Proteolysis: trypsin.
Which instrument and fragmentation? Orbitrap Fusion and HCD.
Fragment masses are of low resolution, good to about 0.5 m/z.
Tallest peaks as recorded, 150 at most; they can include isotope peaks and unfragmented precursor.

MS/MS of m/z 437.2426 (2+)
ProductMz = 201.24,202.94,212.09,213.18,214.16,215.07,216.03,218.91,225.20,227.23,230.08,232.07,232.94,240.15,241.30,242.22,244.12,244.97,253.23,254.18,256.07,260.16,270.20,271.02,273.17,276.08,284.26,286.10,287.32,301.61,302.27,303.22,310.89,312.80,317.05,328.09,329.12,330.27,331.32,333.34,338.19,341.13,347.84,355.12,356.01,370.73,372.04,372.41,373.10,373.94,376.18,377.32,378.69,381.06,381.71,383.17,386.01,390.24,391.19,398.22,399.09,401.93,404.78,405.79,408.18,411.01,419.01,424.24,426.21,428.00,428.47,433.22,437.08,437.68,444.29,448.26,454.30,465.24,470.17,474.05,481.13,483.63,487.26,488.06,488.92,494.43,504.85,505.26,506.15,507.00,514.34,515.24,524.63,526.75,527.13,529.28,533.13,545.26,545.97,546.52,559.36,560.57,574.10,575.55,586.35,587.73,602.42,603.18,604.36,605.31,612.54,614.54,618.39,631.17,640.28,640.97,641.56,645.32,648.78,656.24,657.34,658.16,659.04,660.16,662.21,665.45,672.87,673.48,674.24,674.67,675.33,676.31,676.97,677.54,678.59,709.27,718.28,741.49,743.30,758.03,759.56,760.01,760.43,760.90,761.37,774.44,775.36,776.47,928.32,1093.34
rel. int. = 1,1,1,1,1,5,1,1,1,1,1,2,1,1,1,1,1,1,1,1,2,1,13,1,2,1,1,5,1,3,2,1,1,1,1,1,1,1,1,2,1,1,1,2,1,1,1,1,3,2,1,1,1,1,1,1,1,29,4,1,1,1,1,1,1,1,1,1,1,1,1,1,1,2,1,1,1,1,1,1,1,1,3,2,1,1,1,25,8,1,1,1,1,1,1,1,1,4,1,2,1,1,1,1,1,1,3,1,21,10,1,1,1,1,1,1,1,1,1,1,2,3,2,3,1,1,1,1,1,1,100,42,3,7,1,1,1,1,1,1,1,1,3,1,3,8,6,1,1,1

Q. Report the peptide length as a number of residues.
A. Length: 9 residues.

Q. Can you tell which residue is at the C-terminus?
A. R, arginine.

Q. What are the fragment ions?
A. 215.07: y2-NH3, 232.07: y2, 270.20: b3, 286.10: y3-NH3, 390.24: y4, 391.19: y4 iso1, 487.26: y5-H2O, 505.26: y5, 506.15: y5 iso1, 604.36: y6, 605.31: y6 iso1, 675.33: y7, 676.31: y7 iso1, 774.44: y8

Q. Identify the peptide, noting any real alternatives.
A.
1. VVAVDSAGR - 99%

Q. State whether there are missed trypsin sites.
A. None.

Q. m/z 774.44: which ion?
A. Ion y8 is the peak at m/z 774.44: the last 8 residues (VAVDSAGR), charge 1+.